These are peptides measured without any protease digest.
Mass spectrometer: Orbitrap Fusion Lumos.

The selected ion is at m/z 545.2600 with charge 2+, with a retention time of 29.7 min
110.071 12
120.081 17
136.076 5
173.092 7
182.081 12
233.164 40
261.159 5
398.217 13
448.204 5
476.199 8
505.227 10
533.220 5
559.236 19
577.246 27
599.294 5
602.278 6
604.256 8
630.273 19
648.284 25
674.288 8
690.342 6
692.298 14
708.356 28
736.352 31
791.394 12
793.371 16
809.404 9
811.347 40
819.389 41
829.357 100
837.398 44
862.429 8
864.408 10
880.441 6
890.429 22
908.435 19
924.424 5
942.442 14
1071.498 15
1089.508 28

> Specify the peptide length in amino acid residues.
9 amino acid residues.

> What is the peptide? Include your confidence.
FIHNSHTAY
Reliability: 99%

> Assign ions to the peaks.
182.081  y1
692.298  y6
829.357  y7
942.442  y8
261.159  b2
398.217  b3
599.294  b5
736.352  b6
837.398  b7
908.435  b8
674.288  y6-H2O
811.347  y7-H2O
924.424  y8-H2O
819.389  b7-H2O
890.429  b8-H2O
233.164  a2
708.356  a6
809.404  a7
880.441  a8
1089.508  precursor
173.092  int. TA
476.199  int. HNSH
110.071  H immonium
120.081  F immonium
136.076  Y immonium